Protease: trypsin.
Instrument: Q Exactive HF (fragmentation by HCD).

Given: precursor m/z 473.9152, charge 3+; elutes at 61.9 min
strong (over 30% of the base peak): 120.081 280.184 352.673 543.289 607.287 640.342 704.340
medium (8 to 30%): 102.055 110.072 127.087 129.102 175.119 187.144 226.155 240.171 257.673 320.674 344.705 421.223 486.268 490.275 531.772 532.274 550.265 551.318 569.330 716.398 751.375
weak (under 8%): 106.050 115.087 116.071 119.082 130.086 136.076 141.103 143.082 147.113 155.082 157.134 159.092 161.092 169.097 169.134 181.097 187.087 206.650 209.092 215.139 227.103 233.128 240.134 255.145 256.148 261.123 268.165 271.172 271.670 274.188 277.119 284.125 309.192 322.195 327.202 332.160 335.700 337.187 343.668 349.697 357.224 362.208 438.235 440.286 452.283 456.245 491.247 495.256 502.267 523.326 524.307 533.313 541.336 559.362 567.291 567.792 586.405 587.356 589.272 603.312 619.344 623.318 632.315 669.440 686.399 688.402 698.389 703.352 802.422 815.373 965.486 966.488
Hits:
1. PKTLFEPGEM[+15.9949]VR, probability 99%
Elemental formula: C63H102N16O19S | Mass error: +0.7 ppm | Cleavages seen: 10 of 11 | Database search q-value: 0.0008 | Neutral mass: 1418.724 Da | Order taken from the database: P1-K2
Assigned peaks: {"175.119": "y1 +R", "274.188": "y2 +V", "421.223": "y3 +M[+15.9949]", "550.265": "y4 +E", "607.287": "y5 +G", "704.340": "y6 +P", "352.673": "y6 2+", "226.155": "b2 +PK", "327.202": "b3 +T", "440.286": "b4 +L", "587.356": "b5 +F", "716.398": "b6 +E", "623.318": "b11 2+", "357.224": "y3-CH4SO", "486.268": "y4-CH4SO", "543.289": "y5-CH4SO", "589.272": "y5-H2O", "640.342": "y6-CH4SO", "320.674": "y6-CH4SO 2+", "343.668": "y6-H2O 2+", "815.373": "y7-H2O", "309.192": "b3-H2O", "698.389": "b6-H2O", "349.697": "b6-H2O 2+", "559.362": "a5", "688.402": "a6", "127.087": "int PG-CO", "155.082": "int PG", "187.144": "int TL-CO", "209.092": "int EP-H2O", "215.139": "int TL", "227.103": "int EP", "277.119": "int FE", "284.125": "int EPG", "362.208": "int TLF", "491.247": "int TLFE", "102.055": "immonium E", "120.081": "immonium F"}